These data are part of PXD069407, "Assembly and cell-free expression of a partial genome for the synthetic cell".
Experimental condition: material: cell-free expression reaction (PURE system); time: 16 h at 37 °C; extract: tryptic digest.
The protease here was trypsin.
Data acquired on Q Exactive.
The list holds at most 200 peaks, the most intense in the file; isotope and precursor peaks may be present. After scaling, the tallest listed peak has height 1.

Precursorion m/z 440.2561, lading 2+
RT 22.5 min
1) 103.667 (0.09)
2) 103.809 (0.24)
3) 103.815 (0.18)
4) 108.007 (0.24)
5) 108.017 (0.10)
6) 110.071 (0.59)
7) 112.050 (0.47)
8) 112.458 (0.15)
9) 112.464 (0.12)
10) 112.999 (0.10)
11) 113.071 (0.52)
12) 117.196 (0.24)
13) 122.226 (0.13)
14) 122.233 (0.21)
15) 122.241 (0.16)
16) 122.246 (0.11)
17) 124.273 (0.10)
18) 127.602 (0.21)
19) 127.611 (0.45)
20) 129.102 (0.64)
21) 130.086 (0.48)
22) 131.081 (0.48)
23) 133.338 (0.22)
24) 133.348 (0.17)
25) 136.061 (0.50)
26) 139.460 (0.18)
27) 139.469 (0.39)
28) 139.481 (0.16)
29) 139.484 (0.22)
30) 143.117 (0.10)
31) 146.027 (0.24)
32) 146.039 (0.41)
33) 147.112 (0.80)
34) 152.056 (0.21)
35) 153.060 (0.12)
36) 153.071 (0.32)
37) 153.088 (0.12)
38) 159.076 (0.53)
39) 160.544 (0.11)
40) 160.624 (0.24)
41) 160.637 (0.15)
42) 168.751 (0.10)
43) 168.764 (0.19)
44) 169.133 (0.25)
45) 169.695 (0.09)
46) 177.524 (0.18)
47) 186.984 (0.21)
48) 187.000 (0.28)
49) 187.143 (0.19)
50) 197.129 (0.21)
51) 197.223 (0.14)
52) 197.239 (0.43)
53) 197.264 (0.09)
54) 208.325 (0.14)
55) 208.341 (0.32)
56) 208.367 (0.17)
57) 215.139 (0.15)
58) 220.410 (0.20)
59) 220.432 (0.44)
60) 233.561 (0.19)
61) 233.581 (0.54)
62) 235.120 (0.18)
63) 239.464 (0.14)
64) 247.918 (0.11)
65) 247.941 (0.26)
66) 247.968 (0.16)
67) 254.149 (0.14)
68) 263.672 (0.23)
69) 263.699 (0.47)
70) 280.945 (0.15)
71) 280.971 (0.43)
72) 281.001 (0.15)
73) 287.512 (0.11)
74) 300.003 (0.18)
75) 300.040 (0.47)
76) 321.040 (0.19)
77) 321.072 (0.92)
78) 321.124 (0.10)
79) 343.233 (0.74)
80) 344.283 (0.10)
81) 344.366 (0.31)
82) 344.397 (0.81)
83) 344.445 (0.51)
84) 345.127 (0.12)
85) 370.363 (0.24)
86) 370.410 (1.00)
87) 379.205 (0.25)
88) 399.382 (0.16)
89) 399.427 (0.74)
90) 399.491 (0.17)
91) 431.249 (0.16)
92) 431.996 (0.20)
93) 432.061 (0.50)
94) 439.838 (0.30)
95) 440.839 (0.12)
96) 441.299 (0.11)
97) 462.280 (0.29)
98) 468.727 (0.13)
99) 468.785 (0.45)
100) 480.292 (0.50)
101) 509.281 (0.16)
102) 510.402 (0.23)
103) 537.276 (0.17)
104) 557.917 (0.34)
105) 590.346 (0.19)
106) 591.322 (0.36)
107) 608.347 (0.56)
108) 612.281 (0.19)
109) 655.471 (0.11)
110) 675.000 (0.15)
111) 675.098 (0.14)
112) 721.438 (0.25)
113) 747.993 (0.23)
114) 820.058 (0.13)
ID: GTLQHPVK (0.98)
Modifications: none | Chemical formula: C39H66N12O11 | Monoisotopic mass: 878.4974 Da | Backbone bonds with an ion: 5 of 7 | Protein: Small ribosomal subunit protein uS5 (rpsE, P0A7W3) | Protein positions: 79-86 | Neutral mass: 878.498 Da | Specificity: one end was not made by the enzyme
Fragment ions: y1 = 147.112 | y3 = 343.233 | y1-H2O = 129.102 | H immonium = 110.071 | y5 = 608.347 | b2 = 159.076 | y4 = 480.292 | y1-NH3 = 130.086 | a2 = 131.081 | y5-NH3 = 591.322 | y4-H2O = 462.280 | y6 = 721.438 | b5 = 537.276 | parent-H2O++ = 431.249 | a5 = 509.281 | b3-H2O = 254.149